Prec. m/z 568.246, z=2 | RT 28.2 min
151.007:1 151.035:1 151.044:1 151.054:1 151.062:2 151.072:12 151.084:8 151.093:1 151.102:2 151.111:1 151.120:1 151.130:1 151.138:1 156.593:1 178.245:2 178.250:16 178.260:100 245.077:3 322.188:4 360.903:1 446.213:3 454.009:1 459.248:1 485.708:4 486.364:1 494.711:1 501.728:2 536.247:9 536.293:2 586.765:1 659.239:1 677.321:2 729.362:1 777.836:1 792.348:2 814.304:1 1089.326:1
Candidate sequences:
1) DEVDM[Oxidation]AHRF	strong
Mods: oxidation on M5 | Formula: C47H70N14O17S | Share of listed intensity explained: 16% | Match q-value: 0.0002 | From protein: ADP-ribosylhydrolase ARH3 (ADPRS, Q9NX46) | Protein positions: 96-104 | Precursor neutral mass: 1134.477 Da
Peak labels:
151.007 1 none
151.035 1 none
151.044 1 none
151.054 1 none
151.062 2 none
151.072 12 none
151.084 8 none
151.093 1 none
151.102 2 none
151.111 1 none
151.120 1 none
151.130 1 none
151.138 1 none
156.593 1 none
178.245 2 none
178.250 16 none
178.260 100 none
245.077 3 b2+
322.188 4 y2+
360.903 1 none
446.213 3 y7++
454.009 1 none
459.248 1 y3+
485.708 4 b8++
486.364 1 none
494.711 1 none
501.728 2 y8-H2O++
536.247 9 parent-CH4SO++
536.293 2 none
586.765 1 none
659.239 1 b6-H2O+
677.321 2 y5+
729.362 1 none
777.836 1 none
792.348 2 y6+
814.304 1 b7+
1089.326 1 none

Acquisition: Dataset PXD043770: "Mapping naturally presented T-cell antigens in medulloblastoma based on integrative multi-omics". Sample source (organism): Homo sapiens. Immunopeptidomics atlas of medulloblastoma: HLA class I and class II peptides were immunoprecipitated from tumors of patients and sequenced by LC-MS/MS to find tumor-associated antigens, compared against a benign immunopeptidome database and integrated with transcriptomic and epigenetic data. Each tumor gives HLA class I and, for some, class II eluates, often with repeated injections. Experimental condition: material: brain tumor tissue; clinical group: medulloblastoma; extract: HLA class I immunoprecipitation (W6/32). There was no protease digestion in this experiment. Data were collected with CID fragmentation on Orbitrap Fusion Lumos.